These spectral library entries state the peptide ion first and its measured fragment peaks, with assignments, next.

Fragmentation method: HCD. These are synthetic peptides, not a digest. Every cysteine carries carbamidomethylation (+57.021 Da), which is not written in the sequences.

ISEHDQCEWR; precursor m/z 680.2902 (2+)
1. m/z 102.05; ab 9; ann imm. E
2. m/z 110.06; ab 5
3. m/z 110.07; ab 80; ann imm. H
4. m/z 120.08; ab 6
5. m/z 129.10; ab 5
6. m/z 131.41; ab 2
7. m/z 155.09; ab 6
8. m/z 158.09; ab 9; ann y(1)-NH3
9. m/z 159.09; ab 5; ann imm. W
10. m/z 173.13; ab 11; ann a(2)
11. m/z 175.12; ab 34; ann y(1)
12. m/z 178.13; ab 6
13. m/z 183.11; ab 10; ann b(2)-H2O
14. m/z 189.09; ab 9; ann int SE-CO
15. m/z 201.12; ab 11; ann b(2)
16. m/z 217.08; ab 6; ann int SE
17. m/z 221.10; ab 14
18. m/z 225.10; ab 4
19. m/z 249.10; ab 19; ann int EH-H2O
20. m/z 253.09; ab 25; ann int HD
21. m/z 253.93; ab 5
22. m/z 257.14; ab 9
23. m/z 266.12; ab 10
24. m/z 267.11; ab 12; ann int EH
25. m/z 354.14; ab 8; ann int SEH
26. m/z 361.20; ab 51; ann y(2)
27. m/z 364.12; ab 9
28. m/z 439.23; ab 8; ann a(4)
29. m/z 467.23; ab 6; ann b(4)
30. m/z 469.17; ab 11; ann int SEHD
31. m/z 470.13; ab 4
32. m/z 490.24; ab 6; ann y(3)
33. m/z 506.71; ab 6; ann y(7)-H2O(2+)
34. m/z 507.20; ab 9; ann y(7)-NH3(2+)
35. m/z 515.71; ab 91; ann y(7)(2+)
36. m/z 561.76; ab 5
37. m/z 562.72; ab 7
38. m/z 571.23; ab 10; ann y(8)-H2O(2+)
39. m/z 580.24; ab 6; ann y(8)(2+)
40. m/z 582.26; ab 9; ann b(5)
41. m/z 597.22; ab 10
42. m/z 606.24; ab 5
43. m/z 614.75; ab 8; ann y(9)-H2O(2+)
44. m/z 623.75; ab 28; ann y(9)(2+)
45. m/z 627.19; ab 5
46. m/z 628.74; ab 5
47. m/z 650.27; ab 30; ann y(4)
48. m/z 670.23; ab 8
49. m/z 760.33; ab 7; ann y(5)-H2O
50. m/z 761.30; ab 8; ann y(5)-NH3
51. m/z 778.33; ab 52; ann y(5)
52. m/z 786.20; ab 5
53. m/z 789.41; ab 7
54. m/z 876.33; ab 7; ann y(6)-NH3
55. m/z 893.36; ab 100; ann y(6)
56. m/z 963.40; ab 6
57. m/z 1016.44; ab 6
58. m/z 1030.41; ab 40; ann y(7)
59. m/z 1031.40; ab 9
60. m/z 1076.48; ab 7
61. m/z 1159.47; ab 8; ann y(8)
62. m/z 1160.45; ab 6
63. m/z 1171.89; ab 5
64. m/z 1246.48; ab 15; ann y(9)
P(correct): 0.99

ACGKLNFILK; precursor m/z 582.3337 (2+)
1. m/z 120.08; ab 26; ann imm. F
2. m/z 129.10; ab 97; ann y(1)-H2O
3. m/z 130.09; ab 20; ann y(1)-NH3
4. m/z 136.08; ab 23
5. m/z 147.11; ab 98; ann y(1)
6. m/z 159.11; ab 55
7. m/z 175.12; ab 17
8. m/z 186.12; ab 14; ann int GK
9. m/z 187.11; ab 22
10. m/z 198.09; ab 12
11. m/z 199.18; ab 29; ann int IL-CO
12. m/z 201.12; ab 12
13. m/z 204.08; ab 14; ann a(2)
14. m/z 215.05; ab 16
15. m/z 226.15; ab 11
16. m/z 227.17; ab 16; ann int IL
17. m/z 232.08; ab 45; ann b(2)
18. m/z 233.13; ab 11
19. m/z 242.19; ab 13; ann y(2)-H2O
20. m/z 260.20; ab 67; ann y(2)
21. m/z 261.13; ab 11
22. m/z 282.18; ab 22
23. m/z 382.11; ab 12
24. m/z 396.20; ab 11; ann b(7)(2+)
25. m/z 438.74; ab 11
26. m/z 444.22; ab 14; ann b(8)-NH3(2+)
27. m/z 452.74; ab 15; ann b(8)(2+)
28. m/z 460.21; ab 59
29. m/z 466.80; ab 27; ann y(8)(2+)
30. m/z 519.70; ab 21
31. m/z 528.72; ab 46
32. m/z 536.83; ab 13
33. m/z 544.80; ab 16
34. m/z 546.82; ab 79; ann y(9)(2+)
35. m/z 549.85; ab 21
36. m/z 550.31; ab 19
37. m/z 550.80; ab 14
38. m/z 553.82; ab 68
39. m/z 554.80; ab 40
40. m/z 559.81; ab 16
41. m/z 564.82; ab 41
42. m/z 572.79; ab 14
43. m/z 572.82; ab 18
44. m/z 573.29; ab 20
45. m/z 573.77; ab 47
46. m/z 573.82; ab 42; ann p-NH3(2+)
47. m/z 578.29; ab 13
48. m/z 632.37; ab 12
49. m/z 634.39; ab 17; ann y(5)
50. m/z 644.32; ab 12; ann b(6)
51. m/z 645.37; ab 14
52. m/z 665.85; ab 13
53. m/z 707.73; ab 14
54. m/z 747.48; ab 48; ann y(6)
55. m/z 791.39; ab 25; ann b(7)
56. m/z 797.37; ab 12
57. m/z 904.47; ab 56; ann b(8)
58. m/z 919.42; ab 15
59. m/z 932.59; ab 100; ann y(8)
60. m/z 936.48; ab 39
61. m/z 968.05; ab 11
62. m/z 976.56; ab 11
63. m/z 1001.46; ab 13
64. m/z 1017.56; ab 44; ann b(9)
P(correct): 0.99